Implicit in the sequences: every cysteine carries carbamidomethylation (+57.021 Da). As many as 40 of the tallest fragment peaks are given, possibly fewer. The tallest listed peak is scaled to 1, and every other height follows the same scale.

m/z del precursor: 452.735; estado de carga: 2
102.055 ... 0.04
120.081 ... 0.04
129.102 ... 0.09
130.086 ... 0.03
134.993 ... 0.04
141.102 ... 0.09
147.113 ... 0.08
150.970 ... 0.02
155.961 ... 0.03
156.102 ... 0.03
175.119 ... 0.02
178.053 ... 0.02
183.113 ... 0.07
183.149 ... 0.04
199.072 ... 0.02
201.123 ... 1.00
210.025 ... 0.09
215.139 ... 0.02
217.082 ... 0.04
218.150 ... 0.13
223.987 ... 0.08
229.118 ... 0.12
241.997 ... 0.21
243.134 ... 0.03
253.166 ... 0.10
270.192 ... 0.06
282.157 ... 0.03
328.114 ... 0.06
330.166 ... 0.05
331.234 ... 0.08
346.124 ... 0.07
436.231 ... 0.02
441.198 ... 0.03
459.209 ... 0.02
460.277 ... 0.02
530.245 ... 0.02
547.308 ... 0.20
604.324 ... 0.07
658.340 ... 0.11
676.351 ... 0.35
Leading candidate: DLESELAK
Probability: 99%
Modified residues: none; Calculated monoisotopic mass: 903.4549 Da; Share of listed intensity explained: 70%; Backbone bonds with an ion: 6 of 7
Ions assigned: 201.12 = a2; 676.35 = y6; 547.31 = y5; 218.15 = y2; 229.12 = b2; 658.34 = y6-H2O; 129.10 = y1-H2O; 147.11 = y1; 331.23 = y3; 346.12 = ESE internal; 328.11 = ESE-H2O internal; 330.17 = a3; 217.08 = ES internal; 102.06 = immonium E; 130.09 = y1-NH3; 243.13 = LE internal; 460.28 = y4; 459.21 = LESE internal; 199.07 = ES-H2O internal; 215.14 = LE-CO internal

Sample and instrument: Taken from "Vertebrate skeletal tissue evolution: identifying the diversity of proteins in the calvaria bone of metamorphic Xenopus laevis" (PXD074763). The origin of the sample is Xenopus laevis. Sample conditions: material: calvaria bone (frontoparietal); time: stage NF60 (metamorphic tadpole). Proteins were cut into peptides with trypsin. Spectra were recorded on Q Exactive HF-X using HCD fragmentation.